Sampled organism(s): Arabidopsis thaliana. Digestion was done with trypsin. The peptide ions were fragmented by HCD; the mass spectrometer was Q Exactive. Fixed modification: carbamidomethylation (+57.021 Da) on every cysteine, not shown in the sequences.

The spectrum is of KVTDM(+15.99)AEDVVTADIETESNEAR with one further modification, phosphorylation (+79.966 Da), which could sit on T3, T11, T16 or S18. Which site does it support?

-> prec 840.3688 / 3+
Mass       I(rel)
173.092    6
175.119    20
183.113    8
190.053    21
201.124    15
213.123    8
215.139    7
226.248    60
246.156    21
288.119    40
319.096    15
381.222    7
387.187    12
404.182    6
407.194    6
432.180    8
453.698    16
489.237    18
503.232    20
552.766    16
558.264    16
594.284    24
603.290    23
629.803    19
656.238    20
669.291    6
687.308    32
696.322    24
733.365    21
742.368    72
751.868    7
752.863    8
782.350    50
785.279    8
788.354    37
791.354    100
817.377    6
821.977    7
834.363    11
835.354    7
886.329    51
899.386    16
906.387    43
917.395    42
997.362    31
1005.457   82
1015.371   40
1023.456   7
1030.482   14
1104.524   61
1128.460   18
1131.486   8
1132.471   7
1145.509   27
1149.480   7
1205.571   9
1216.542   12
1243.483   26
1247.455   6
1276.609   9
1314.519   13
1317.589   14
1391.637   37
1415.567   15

The peptide is KVTDM(+15.99)AEDVVTADIETES(+79.97)NEAR, with the modification on S18. S18, not T16, is consistent with y5 at 656.238 and y6 at 785.279. Checked against y7 at 886.329, y8 at 1015.371 and b13 at 1391.637: S18 fits, no fit for T11. Evidence: b7 at 791.354, b9 at 1005.457 and b10 at 1104.524. Fits S18. Does not fit T3.

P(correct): 99%
Fragment assignments: 175.119 (y1) | 246.156 (y2) | 489.237 (y4) | 656.238 (y5) | 785.279 (y6) | 886.329 (y7) | 1015.371 (y8) | 1128.460 (y9) | 1243.483 (y10) | 1314.519 (y11) | 1415.567 (y12) | 791.354 (b7) | 906.387 (b8) | 453.698 (b8(2+)) | 1005.457 (b9) | 503.232 (b9(2+)) | 1104.524 (b10) | 552.766 (b10(2+)) | 1205.571 (b11) | 603.290 (b11(2+)) | 1276.609 (b12) | 1391.637 (b13) | 696.322 (b13(2+)) | 752.863 (b14(2+)) | 817.377 (b15(2+)) | 558.264 (y5-98) | 687.308 (y6-98) | 788.354 (y7-98) | 917.395 (y8-98) | 997.362 (y8-18) | 1030.482 (y9-98) | 1145.509 (y10-98) | 1216.542 (y11-98) | 1317.589 (y12-98) | 594.284 (b11-18(2+)) | 629.803 (b12-18(2+)) | 834.363 (precursor-18(3+)) | 173.092 (int. TA) | 183.113 (int. VT-18) | 201.124 (int. VT) | 288.119 (int. TAD) | 387.187 (int. VTAD)